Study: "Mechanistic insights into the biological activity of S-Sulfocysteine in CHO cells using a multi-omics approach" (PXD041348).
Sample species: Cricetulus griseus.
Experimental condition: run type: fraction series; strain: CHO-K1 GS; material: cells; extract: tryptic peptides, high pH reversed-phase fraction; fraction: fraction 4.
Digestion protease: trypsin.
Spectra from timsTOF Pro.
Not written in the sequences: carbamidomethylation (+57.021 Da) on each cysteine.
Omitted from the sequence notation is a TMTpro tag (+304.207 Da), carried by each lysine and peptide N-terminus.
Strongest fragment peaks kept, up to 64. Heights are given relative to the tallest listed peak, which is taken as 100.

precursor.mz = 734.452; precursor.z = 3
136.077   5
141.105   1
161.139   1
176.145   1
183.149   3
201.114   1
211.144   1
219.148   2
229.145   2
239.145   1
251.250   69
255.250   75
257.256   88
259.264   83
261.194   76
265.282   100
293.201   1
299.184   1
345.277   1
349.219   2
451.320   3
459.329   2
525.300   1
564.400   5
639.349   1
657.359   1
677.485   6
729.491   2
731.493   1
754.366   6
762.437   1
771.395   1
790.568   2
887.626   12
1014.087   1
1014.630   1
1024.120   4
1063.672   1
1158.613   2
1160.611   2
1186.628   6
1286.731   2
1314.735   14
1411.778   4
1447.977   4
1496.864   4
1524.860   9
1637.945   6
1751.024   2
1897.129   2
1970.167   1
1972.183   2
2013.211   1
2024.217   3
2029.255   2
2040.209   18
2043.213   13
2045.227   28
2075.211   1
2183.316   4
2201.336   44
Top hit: GYNDKQPILLK - probable, 90%
Mods: only the fixed ones
Calculated mass: 2200.3401 Da
Bonds covered: 8 of 10
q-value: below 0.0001
Measured neutral mass: 2200.334 Da
Order not fixed by the main ion series: G1-Y2, K5-Q6
Peaks accounted for: y1 = 451.320, y2 = 564.400, y3 = 677.485, y4 = 790.568, y5 = 887.626, y7 = 1447.977, b2 = 525.300, b3 = 639.349, b4 = 754.366, b6 = 1314.735, b7 = 1411.778, b8 = 1524.860, b9 = 1637.945, b10 = 1751.024, a6 = 1286.731, a8 = 1496.864, prec = 2201.336, imm. Y = 136.077